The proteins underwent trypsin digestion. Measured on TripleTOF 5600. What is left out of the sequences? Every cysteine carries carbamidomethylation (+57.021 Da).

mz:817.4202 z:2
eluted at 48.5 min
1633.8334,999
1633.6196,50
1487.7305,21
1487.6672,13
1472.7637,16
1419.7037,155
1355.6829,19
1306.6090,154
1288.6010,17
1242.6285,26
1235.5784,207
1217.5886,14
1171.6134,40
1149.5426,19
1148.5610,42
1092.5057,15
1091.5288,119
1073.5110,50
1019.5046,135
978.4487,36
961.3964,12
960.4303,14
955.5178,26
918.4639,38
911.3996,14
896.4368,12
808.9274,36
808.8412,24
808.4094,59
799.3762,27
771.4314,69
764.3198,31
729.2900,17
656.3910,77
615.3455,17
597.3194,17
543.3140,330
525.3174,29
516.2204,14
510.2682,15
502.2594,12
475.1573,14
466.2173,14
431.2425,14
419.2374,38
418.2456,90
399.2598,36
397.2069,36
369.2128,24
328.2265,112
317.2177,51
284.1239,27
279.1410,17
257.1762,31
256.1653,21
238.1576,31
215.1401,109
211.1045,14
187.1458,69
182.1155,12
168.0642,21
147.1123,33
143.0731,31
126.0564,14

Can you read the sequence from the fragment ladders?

Charge 2+ and m/z 817.4202 put the neutral mass of the precursor at 1632.826 Da.

Stepping through the y ions from the C-terminus, beginning from water plus a proton (19.018):
y1 147.1123: +128.0945 = K
y3 317.2177: +170.1054 = a gap that could be A + V, or G + L/I
y5 543.3140: +226.0963 = a gap that could be E + P
y6 656.3910: +113.0770 = L/I
y7 771.4314: +115.0404 = D
y8 918.4639: +147.0325 = M(+15.99)
y9 1019.5046: +101.0407 = T
y10 1148.5610: +129.0564 = E
y11 1235.5784: +87.0174 = S
y12 1306.6090: +71.0306 = A
y13 1419.7037: +113.0947 = L/I
Mass difference, last y ion to MH+: 214.13 = a gap that could be L/I + T

The b-ion series, read from the N-terminus, with a start of 1.007 (one proton):
b2 215.1401: +214.1328 = a gap that could be L/I + T
b3 328.2265: +113.0864 = L/I
b4 399.2598: +71.0333 = A
b6 615.3455: +216.0857 = a gap that could be D + T, or E + S
b ion 978.4487: +363.1032 = an unresolved gap
b ion 1091.5288: +113.0801 = L/I
b ion 1487.7305: +396.2017 = an unresolved gap
Mass difference, last b ion to MH+ minus H2O: 128.09 = K

Reading, N- to C-terminus: [214.1328]LASETM(+15.99)DL[226.0963][170.1054]K (unresolved stretches are given as masses). Read L as L or I.

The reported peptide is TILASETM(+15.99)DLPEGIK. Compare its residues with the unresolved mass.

The gap of 214.1328 is TI, calculated 214.132.
The gap of 226.0963 is PE, calculated 226.095.
The gap of 170.1054 is GI, calculated 170.106.
The peptide's calculated mass is 1632.828 Da.

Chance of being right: 0.99
Fragment matches: 147.1123 y1, 317.2177 y3, 543.3140 y5, 656.3910 y6, 771.4314 y7, 918.4639 y8, 1019.5046 y9, 1148.5610 y10, 1235.5784 y11, 1306.6090 y12, 1419.7037 y13, 215.1401 b2, 328.2265 b3, 399.2598 b4, 615.3455 b6, 978.4487 b9, 1091.5288 b10, 1487.7305 b14, 1217.5886 y11-H2O, 1242.6285 y12-CH4SO, 1288.6010 y12-H2O, 597.3194 b6-H2O, 960.4303 b9-H2O, 1073.5110 b10-H2O, 187.1458 a2, 808.4094 precursor-H2O 2+, 1633.8334 precursor, 284.1239 int(PEG), 397.2069 int(LPEG)